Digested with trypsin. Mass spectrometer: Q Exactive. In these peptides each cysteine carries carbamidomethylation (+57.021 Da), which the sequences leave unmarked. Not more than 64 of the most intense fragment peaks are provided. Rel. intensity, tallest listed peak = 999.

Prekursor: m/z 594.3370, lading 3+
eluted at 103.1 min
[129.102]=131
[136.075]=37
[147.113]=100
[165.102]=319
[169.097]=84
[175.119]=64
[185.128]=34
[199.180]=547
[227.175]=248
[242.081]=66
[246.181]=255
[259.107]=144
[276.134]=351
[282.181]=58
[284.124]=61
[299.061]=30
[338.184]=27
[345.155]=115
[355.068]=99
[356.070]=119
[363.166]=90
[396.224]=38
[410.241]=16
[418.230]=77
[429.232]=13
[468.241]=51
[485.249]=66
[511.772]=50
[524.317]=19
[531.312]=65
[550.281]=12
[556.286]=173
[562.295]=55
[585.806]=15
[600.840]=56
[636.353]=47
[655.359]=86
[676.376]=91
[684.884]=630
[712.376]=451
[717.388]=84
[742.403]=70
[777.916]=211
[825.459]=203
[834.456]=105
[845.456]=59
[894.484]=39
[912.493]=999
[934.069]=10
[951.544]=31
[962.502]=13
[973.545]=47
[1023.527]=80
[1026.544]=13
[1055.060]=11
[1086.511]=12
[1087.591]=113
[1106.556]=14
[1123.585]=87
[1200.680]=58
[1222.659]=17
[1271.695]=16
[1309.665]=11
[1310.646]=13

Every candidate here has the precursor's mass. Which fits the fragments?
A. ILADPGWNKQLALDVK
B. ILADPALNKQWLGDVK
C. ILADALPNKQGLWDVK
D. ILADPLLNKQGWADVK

Option B.

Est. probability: 99%
Explained peaks: y12++ 684.88, a2+ 199.18, y2+ 246.18, b2+ 227.18, y14++ 777.92, y15-H2O++ 825.46, y1-H2O+ 129.10, y9+ 1087.59, y15++ 834.46, y1+ 147.11, y12-NH3++ 676.38, y6+ 717.39, int PA 169.10, y4+ 418.23, y13++ 742.40, int QWLG 485.25, y5+ 531.31, int ADP 284.12, y7+ 845.46, int PAL 282.18, y10+ 1200.68, y10++ 600.84, y11++ 636.35, y8+ 973.55, int PALN 396.22, int LA 185.13, int PALNK 524.32, y11+ 1271.70